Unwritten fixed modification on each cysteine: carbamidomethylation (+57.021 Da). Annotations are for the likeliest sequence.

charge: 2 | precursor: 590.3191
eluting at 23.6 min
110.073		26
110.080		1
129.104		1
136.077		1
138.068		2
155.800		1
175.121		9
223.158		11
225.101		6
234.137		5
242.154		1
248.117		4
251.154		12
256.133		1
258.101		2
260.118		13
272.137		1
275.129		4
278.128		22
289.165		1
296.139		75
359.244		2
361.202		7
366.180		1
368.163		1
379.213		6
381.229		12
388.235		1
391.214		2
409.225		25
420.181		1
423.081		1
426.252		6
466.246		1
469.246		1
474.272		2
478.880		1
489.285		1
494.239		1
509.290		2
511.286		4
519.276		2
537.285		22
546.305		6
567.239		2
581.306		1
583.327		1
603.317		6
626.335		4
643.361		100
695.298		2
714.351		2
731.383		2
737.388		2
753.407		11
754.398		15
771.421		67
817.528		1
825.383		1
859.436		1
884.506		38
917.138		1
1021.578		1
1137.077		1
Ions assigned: immonium H = 110.073 | y(1) = 175.121 | HI-CO internal = 223.158 | SH internal = 225.101 | IQ internal = 242.154 | HI internal = 251.154 | PGT internal = 256.133 | y(2)-NH3 = 272.137 | b(3)-H2O = 278.128 | y(2) = 289.165 | b(3) = 296.139 | HIQ internal = 379.213 | a(4) = 381.229 | y(3) = 388.235 | b(4)-H2O = 391.214 | b(4) = 409.225 | SHIQ internal = 466.246 | PGTVN internal = 469.246 | y(4) = 489.285 | a(5) = 509.290 | y(9)++ = 511.286 | b(5)-H2O = 519.276 | b(5) = 537.285 | y(5) = 546.305 | y(6)-NH3 = 626.335 | y(6) = 643.361 | y(7)-H2O = 753.407 | y(7)-NH3 = 754.398 | y(7) = 771.421 | y(8) = 884.506
Assignment: ASHIQPGTVNR (confident, 99%)
Modifications: none | Calculated mass: 1178.6156 Da | Intensity explained: 85% | Source protein: Transcriptional repressor p66-beta (GATAD2B, Q8WXI9) | Position in protein: 321-331 | Organism: Homo sapiens | Order not fixed by the main ion series: A1-S2

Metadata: The sample was obtained from Homo sapiens. Acquired with HCD fragmentation.